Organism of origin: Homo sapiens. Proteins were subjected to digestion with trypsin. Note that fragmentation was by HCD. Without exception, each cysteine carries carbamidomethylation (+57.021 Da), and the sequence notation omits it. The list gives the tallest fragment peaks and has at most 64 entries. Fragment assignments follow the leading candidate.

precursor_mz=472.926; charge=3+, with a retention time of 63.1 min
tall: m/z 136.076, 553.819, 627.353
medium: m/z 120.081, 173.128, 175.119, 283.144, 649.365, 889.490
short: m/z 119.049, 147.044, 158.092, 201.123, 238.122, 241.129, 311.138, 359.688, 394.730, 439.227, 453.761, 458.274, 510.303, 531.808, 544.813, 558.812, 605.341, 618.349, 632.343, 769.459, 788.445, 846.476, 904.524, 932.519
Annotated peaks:
y1 +R: 175.119
y3 +TY: 439.227
y5 +PL: 649.365
y7^2 +TR: 453.761
y8^2 +I: 510.303
y9^2 +S: 553.819
y10^2 +F: 627.353
b2 +YF: 311.138
y1-17: 158.092
y5-17: 632.343
y6-17: 788.445
y7-17: 889.490
y9-18^2: 544.813
y10-18^2: 618.349
a2: 283.144
internal SI-28: 173.128
internal SI: 201.123
internal SITR: 458.274
F immonium: 120.081
Y immonium: 136.076
Best candidate: YFSITRPLTYR [near certain, 99%]
PTMs: none
Theoretical neutral mass: 1415.7561 Da
Backbone bonds with an ion: 7 of 10
Stretches of unproven order: T5-R6, P7-L8, T9-Y10